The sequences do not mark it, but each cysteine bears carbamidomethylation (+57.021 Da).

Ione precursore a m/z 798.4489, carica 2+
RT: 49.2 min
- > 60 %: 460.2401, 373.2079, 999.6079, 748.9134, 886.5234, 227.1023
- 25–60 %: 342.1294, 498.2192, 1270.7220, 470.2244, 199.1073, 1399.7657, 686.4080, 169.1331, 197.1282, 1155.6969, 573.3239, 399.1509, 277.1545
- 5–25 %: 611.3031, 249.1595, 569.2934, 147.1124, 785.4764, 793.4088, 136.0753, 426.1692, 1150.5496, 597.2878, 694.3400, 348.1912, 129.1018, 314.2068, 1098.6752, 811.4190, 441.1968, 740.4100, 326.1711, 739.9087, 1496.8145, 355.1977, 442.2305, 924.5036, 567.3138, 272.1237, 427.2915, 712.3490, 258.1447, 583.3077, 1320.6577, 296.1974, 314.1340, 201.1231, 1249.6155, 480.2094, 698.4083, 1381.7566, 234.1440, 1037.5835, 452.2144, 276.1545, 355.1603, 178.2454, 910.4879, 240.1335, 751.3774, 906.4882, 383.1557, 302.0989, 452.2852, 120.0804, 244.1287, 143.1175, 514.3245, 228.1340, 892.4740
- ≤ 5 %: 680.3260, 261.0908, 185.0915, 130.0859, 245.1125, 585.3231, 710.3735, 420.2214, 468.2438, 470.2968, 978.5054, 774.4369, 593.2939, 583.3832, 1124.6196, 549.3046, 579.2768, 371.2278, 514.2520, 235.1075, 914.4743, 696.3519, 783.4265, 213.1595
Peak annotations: y4 at 460.2401 | y3 at 373.2079 | y9 at 999.6079 | y14++ at 748.9134 | y8 at 886.5234 | internal-PE at 227.1023 | internal-PEN(deam) at 342.1294 | b5 at 498.2192 | y12 at 1270.7220 | a5 at 470.2244 | internal-PE-CO at 199.1073 | y13 at 1399.7657 | y6 at 686.4080 | a2 at 169.1331 | b2 at 197.1282 | y11 at 1155.6969 | y5 at 573.3239 | internal-PEN(deam)G at 399.1509 | internal-PEN(deam)GVL at 611.3031 | a6 at 569.2934 | y1 at 147.1124 | y7 at 785.4764 | b8-H2O at 793.4088 | b6 at 597.2878 | y1-H2O at 129.1018 | internal-VLT at 314.2068 | y10 at 1098.6752 | b8 at 811.4190 | b4 at 441.1968 | y14-H2O++ iso1 at 740.4100 | b3 at 326.1711 | y14-H2O++ at 739.9087 | y14 at 1496.8145 | y3-H2O at 355.1977 | y4-H2O at 442.2305 | internal-N(deam)GV at 272.1237 | internal-LTVL at 427.2915 | y2-H2O at 258.1447 | internal-VLT-H2O at 296.1974 | internal-SPE at 314.1340 | internal-TV at 201.1231 | b5-H2O at 480.2094 | y13-H2O at 1381.7566 | y2 at 276.1545 | b9 at 910.4879 | internal-EN(deam)G at 302.0989 | b9-H2O at 892.4740 | internal-SP at 185.0915 | y1-NH3 at 130.0859 | b7 at 710.3735 | b6-H2O at 579.2768 | internal-GVLT at 371.2278 | a8 at 783.4265 | internal-VL at 213.1595
Putative IDs:
#1 VPEN(deam)GVLTVLISPEK (prob. 99%)
Mods: deamidation on N4
Theoretical neutral mass: 1594.8818 Da
Error: +0.9 ppm
Backbone bonds with an ion: 14 of 14
Neutral mass: 1594.883 Da
Residues the ladder does not order: none

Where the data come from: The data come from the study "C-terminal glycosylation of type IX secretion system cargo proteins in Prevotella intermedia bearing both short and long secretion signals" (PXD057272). The sample is from Prevotella intermedia ATCC 25611 = DSM 20706. Conditions of this sample: strain: ATCC 25611; medium: brain-heart infusion and tryptic soy broth with hemin, vitamin K and cysteine; time: 24 h growth. The peptides result from digestion with trypsin. Spectrometer: Orbitrap Fusion Lumos.